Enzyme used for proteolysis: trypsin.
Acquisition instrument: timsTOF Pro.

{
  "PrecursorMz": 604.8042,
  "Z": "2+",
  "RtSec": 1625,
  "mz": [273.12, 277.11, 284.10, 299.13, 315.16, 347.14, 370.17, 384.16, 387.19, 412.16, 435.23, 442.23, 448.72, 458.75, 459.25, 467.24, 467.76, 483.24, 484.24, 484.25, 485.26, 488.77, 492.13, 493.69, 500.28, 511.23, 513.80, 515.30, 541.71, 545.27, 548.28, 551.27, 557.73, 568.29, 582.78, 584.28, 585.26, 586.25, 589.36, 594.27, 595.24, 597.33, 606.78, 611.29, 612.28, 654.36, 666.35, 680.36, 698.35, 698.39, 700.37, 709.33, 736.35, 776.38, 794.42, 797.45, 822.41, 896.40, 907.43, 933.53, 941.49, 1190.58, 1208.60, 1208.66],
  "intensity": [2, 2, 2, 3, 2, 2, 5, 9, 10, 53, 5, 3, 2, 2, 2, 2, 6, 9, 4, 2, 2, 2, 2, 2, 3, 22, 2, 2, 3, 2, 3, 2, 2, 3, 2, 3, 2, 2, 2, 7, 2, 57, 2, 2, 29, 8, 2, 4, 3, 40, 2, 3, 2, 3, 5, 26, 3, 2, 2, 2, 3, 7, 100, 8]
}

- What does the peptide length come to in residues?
  10 residues.

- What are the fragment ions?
  1208.60 -> prec, 597.33 -> y5, 412.16 -> b3, 698.39 -> y6, 612.28 -> b5, 797.45 -> y7, 511.23 -> b4, 387.19 -> y3, 384.16 -> a3, 594.27 -> b5-18, 467.76 -> y8(2+), 794.42 -> a7, 435.23 -> HVTP internal, 500.28 -> y4, 822.41 -> b7, 584.28 -> a5, 709.33 -> b6, 459.25 -> y8-17(2+), 458.75 -> y8-18(2+), 273.12 -> y2-17

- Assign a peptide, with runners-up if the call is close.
  (pyro)-QYHVTPLPDR - confident, 99%